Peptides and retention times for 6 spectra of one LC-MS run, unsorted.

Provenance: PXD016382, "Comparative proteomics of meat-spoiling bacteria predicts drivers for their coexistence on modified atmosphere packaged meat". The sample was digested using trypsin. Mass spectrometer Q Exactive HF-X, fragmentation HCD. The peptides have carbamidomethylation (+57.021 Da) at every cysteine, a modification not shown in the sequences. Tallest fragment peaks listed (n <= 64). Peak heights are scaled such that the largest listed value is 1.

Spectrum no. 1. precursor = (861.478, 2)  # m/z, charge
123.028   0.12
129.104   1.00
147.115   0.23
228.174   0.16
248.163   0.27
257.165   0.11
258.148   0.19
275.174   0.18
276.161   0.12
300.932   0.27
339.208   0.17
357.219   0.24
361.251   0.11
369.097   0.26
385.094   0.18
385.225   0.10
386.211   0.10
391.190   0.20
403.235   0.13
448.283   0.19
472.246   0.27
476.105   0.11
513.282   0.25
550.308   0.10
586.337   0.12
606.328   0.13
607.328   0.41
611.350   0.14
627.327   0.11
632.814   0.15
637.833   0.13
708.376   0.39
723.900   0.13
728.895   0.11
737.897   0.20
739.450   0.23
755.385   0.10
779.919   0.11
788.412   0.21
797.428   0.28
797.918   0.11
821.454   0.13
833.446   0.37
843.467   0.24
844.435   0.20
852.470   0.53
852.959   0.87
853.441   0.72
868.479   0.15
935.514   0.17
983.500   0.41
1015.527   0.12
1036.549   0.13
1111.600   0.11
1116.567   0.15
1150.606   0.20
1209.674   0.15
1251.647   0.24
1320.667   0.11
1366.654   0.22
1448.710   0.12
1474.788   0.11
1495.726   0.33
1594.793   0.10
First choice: IRQDNGALDKYSITK
Assignment confidence: 0.99
Labelled peaks:
129.104 y1-H2O
147.115 y1
248.163 y2
357.219 internal LDK
361.251 y3
448.283 y4
513.282 b4
611.350 y5
627.327 b5
637.833 b11^2
728.895 b13-H2O^2
737.897 b13^2
739.450 y6
755.385 b7
779.919 b14-NH3^2
788.412 b14^2
852.470 precursor-H2O^2
852.959 precursor-NH3^2
868.479 b8
983.500 b9
1111.600 b10
1209.674 y11
1474.788 b13
Elution time: 34.5 minutes

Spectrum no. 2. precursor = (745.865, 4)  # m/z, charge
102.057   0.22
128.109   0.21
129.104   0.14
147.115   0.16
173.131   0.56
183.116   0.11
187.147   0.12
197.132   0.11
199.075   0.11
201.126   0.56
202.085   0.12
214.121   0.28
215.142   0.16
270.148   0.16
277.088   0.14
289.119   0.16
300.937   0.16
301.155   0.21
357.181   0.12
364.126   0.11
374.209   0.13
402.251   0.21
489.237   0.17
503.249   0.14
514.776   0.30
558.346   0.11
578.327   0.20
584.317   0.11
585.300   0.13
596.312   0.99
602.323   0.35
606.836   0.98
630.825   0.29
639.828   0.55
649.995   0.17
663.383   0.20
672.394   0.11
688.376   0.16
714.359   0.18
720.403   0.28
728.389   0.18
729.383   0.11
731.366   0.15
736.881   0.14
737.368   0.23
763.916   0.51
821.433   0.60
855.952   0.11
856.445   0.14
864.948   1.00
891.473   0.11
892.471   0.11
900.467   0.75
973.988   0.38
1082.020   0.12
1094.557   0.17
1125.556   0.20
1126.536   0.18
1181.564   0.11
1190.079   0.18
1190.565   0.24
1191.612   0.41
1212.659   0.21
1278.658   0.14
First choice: VTSSNIESSEM(+15.99)ASDSNIGPYSHLRPASK
Assignment confidence: 0.99
Labelled peaks:
102.057 imm(E)
129.104 y1-H2O
147.115 y1
173.131 a2
183.116 b2-H2O
201.126 b2
202.085 internal SN
270.148 b3-H2O
277.088 internal EM(+15.99)
289.119 internal SSN
357.181 b4-H2O
489.237 b5
558.346 y5
578.327 y10^2
584.317 b6-H2O
585.300 b6-NH3
602.323 b6
606.836 y11^2
663.383 y12^2
720.403 y13^2
731.366 b7
763.916 y14^2
821.433 y15^2
855.952 y16-H2O^2
864.948 y16^2
900.467 y17^2
973.988 y18^2
1082.020 y20^2
1212.659 y11
Elution time: 38.1 minutes

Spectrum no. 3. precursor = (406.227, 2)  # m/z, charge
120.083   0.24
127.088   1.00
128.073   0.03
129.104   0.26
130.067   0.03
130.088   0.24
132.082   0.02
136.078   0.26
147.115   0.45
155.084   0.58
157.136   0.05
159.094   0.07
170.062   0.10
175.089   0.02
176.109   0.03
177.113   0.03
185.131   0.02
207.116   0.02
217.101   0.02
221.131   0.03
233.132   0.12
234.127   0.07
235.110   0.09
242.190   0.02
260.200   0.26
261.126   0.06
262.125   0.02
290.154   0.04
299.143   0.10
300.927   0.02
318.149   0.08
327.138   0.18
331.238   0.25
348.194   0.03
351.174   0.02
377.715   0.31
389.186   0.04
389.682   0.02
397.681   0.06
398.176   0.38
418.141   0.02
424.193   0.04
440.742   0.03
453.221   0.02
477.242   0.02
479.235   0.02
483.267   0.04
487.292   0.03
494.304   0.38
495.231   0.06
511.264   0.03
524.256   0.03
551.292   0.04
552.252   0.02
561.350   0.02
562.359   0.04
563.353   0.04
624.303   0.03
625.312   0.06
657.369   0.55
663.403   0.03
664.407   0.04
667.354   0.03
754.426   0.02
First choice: GPYYAIK
Assignment confidence: 0.99
Labelled peaks:
127.088 a2
129.104 y1-H2O
130.088 y1-NH3
136.078 imm(Y)
147.115 y1
155.084 b2
157.136 internal AI-CO
185.131 internal AI
207.116 internal YA-CO
233.132 internal PY-CO
235.110 internal YA
242.190 y2-H2O
260.200 y2
261.126 internal PY
290.154 a3
299.143 internal YY-CO
318.149 b3
327.138 internal YY
331.238 y3
348.194 internal YAI
377.715 y6^2
398.176 internal YYA
424.193 internal PYY
494.304 y4
495.231 internal PYYA
511.264 internal YYAI
524.256 a5
552.252 b5
657.369 y5
754.426 y6
Elution time: 35.6 minutes

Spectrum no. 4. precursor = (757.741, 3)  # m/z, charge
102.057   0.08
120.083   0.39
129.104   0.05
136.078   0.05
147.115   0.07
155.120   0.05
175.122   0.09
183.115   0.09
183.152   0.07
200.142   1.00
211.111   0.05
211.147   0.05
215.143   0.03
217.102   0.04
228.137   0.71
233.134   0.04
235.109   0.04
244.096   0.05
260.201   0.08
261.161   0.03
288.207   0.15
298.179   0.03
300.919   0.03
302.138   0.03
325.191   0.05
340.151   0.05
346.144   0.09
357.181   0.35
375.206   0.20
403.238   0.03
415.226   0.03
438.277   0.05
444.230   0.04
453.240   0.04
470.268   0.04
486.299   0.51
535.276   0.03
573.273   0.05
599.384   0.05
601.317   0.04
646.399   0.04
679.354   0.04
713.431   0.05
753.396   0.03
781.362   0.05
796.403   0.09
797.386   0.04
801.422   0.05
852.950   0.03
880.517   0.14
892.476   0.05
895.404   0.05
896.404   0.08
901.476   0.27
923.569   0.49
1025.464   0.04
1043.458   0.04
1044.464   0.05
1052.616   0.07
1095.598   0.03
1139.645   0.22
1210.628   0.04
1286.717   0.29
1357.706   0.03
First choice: LNELPLSFFDNTPHGTIISR
Assignment confidence: 0.98
Labelled peaks:
102.057 imm(E)
120.083 imm(F)
175.122 y1
183.152 internal LP-CO
200.142 a2
211.111 b2-NH3
211.147 internal LP
215.143 internal TI
217.102 internal SF-H2O
228.137 b2
235.109 internal SF
244.096 internal NE
298.179 internal PLS
340.151 b3-NH3
357.181 b3
453.240 b4-NH3
470.268 b4
646.399 y6
679.354 y12^2
796.403 y14^2
852.950 y15^2
880.517 y8
892.476 y16-H2O^2
901.476 y16^2
1095.598 y10
1210.628 y11
1357.706 y12
Likely also present: NIFSEPLNIPEIK, charge 2, m/z 757.43; its peaks: y1 147.115, y2 260.201, b3 375.206, y4 486.299, y5 599.384, y6 713.431, b7 801.422, y8 923.569, y9 1052.616, y10 1139.645, y11 1286.717
Elution time: 58.7 minutes

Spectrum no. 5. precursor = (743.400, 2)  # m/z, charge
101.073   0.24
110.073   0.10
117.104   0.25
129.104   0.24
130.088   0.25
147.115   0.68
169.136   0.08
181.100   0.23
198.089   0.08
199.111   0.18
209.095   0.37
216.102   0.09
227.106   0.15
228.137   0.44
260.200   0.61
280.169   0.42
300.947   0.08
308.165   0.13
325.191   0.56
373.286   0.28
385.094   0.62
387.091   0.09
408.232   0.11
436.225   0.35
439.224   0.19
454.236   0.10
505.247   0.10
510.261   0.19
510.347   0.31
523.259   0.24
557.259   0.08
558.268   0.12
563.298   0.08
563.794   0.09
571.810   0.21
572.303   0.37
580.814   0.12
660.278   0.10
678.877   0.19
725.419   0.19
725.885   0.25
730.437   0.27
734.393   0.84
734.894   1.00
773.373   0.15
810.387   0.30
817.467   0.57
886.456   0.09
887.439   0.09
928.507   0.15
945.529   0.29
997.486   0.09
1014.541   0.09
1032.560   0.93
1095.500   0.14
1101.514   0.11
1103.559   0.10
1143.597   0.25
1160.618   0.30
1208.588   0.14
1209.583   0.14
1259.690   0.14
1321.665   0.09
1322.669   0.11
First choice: EPVQSQSGYHIIK
Assignment confidence: 0.99
Labelled peaks:
101.073 imm(Q)
110.073 imm(H)
129.104 y1-H2O
130.088 y1-NH3
147.115 y1
198.089 internal QS-H2O
199.111 a2
209.095 b2-H2O
216.102 internal QS
227.106 b2
228.137 internal VQ
260.200 y2
308.165 b3-H2O
325.191 internal PVQ
373.286 y3
436.225 b4-H2O
454.236 b4
510.347 y4
523.259 b5-H2O
557.259 b10^2
571.810 y10-H2O^2
572.303 y10-NH3^2
580.814 y10^2
678.877 y12^2
730.437 y6
734.393 precursor-H2O^2
734.894 precursor-H2O^2+i
817.467 y7
928.507 y8-NH3
945.529 y8
1014.541 y9-H2O
1032.560 y9
1095.500 b10-H2O
1143.597 y10-NH3
1160.618 y10
1208.588 b11-H2O
1209.583 b11-H2O+i
1259.690 y11
1321.665 b12-H2O
1322.669 b12-H2O+i
Elution time: 34.1 minutes

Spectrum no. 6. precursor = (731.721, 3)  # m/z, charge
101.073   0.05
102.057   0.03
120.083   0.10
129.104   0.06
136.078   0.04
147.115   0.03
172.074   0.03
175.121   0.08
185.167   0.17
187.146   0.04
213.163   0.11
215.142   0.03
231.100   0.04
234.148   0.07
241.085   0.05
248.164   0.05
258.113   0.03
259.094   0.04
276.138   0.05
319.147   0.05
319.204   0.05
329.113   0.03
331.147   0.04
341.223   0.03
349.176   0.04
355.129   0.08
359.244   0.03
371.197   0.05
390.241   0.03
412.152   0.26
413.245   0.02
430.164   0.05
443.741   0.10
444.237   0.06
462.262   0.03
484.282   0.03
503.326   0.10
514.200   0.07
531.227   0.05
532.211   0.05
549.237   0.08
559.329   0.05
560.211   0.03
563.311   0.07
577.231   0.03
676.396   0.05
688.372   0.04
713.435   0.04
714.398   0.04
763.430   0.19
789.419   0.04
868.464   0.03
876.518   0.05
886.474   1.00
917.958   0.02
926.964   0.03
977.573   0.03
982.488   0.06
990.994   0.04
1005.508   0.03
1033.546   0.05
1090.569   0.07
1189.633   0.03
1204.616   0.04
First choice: VLQESEKTDGETISLTIDSK
Assignment confidence: 0.99
Labelled peaks:
101.073 imm(Q)
102.057 imm(E)
129.104 y1-H2O
147.115 y1
185.167 a2
213.163 b2
234.148 y2
341.223 b3
349.176 y3
371.197 internal LQE
462.262 y4
563.311 y5
676.396 y6
763.430 y7
876.518 y8
917.958 y17-H2O^2
926.964 y17^2
977.573 y9
982.488 y18-NH3^2
990.994 y18^2
Elution time: 44.1 minutes